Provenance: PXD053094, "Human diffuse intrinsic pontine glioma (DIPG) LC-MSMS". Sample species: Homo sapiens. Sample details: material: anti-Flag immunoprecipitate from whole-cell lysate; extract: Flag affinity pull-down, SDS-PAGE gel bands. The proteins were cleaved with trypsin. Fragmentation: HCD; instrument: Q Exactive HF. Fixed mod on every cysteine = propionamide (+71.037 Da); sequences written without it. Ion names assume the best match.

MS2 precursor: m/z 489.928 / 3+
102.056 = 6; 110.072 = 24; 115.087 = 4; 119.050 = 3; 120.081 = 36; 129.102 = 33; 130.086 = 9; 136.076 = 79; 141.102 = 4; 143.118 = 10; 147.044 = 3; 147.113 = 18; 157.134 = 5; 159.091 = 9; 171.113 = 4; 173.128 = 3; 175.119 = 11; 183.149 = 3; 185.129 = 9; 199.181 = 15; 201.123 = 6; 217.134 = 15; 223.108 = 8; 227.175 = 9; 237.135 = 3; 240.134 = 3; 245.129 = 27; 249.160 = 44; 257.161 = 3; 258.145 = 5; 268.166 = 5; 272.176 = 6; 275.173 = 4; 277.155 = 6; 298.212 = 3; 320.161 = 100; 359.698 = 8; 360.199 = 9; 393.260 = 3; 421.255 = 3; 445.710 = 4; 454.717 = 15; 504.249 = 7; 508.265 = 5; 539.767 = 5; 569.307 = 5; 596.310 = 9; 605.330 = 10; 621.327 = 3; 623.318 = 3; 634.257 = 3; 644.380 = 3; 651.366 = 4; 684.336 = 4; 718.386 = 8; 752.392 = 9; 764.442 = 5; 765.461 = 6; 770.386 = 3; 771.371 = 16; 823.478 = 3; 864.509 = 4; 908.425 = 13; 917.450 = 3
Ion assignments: y1 = 147.113 | y2 = 275.173 | y4 = 569.307 | y5 = 684.336 | y6 = 771.371 | y7 = 908.425 | y7^2 = 454.717 | y8^2 = 504.249 | y9^2 = 539.767 | y10^2 = 596.310 | b2 = 277.155 | y1-H2O = 129.102 | y1-NH3 = 130.086 | y2-H2O = 257.161 | y2-NH3 = 258.145 | y7-H2O^2 = 445.710 | a2 = 249.160 | internal AV-CO = 143.118 | internal LA-CO = 157.134 | internal AV = 171.113 | internal LA = 185.129 | internal IL-CO = 199.181 | internal IL = 227.175 | internal VH = 237.135 | internal ILA = 298.212 | internal LAVH = 421.255 | H immonium = 110.072 | F immonium = 120.081 | Y immonium = 136.076
Putative peptide: YILAVHSDFFQK
Estimated confidence: almost certain, 99%
Mods: none
Elemental formula: C71H102N16O18
Calculated mass: 1466.7558 Da
Intensity explained: 56%
Bonds covered: 9 of 11
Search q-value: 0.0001
Protein: Inhibitor of Bruton tyrosine kinase (IBTK, Q9P2D0)
Residues: 580-591
Neutral mass: 1466.762 Da